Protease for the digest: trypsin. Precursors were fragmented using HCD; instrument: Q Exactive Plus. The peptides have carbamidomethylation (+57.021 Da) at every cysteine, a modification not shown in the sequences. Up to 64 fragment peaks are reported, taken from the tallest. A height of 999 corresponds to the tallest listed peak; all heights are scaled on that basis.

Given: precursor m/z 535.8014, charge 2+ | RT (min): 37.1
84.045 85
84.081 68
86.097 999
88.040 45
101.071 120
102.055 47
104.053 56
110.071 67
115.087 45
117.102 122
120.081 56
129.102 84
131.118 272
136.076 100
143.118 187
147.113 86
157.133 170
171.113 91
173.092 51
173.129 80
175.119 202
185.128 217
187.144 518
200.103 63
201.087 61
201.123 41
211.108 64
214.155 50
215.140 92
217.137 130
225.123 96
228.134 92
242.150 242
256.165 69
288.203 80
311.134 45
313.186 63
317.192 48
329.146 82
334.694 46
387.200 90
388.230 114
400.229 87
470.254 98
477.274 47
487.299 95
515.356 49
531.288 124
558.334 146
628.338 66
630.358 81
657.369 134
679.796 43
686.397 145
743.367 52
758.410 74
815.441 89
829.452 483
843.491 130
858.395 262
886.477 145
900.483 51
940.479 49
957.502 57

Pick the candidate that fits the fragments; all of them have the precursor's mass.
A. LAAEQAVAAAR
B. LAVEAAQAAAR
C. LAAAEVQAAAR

Answer: A
Matched ions (b and y): 11 for A, 6 for B and 8 for C.

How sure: 0.99
Assigned peaks: 175.12: y(1), 317.19: y(3), 388.23: y(4), 487.30: y(5), 558.33: y(6), 686.40: y(7), 815.44: y(8), 886.48: y(9), 957.50: y(10), 185.13: b(2), 256.17: b(3), 940.48: y(10)-NH3, 470.25: y(10)-H2O++, 157.13: a(2), 242.15: internal AVA, 311.13: internal AEQ-H2O, 313.19: internal AVAA, 329.15: internal AEQ, 84.05: E-H2O immonium, 86.10: L/I immonium, 101.07: Q immonium, 102.06: E immonium
Another precursor seems to contribute: TIDDLQPDR/2 at m/z 536.77, with 215.14: b(2), 387.20: y(3), 628.34: y(5), 743.37: y(6), 858.40: y(7)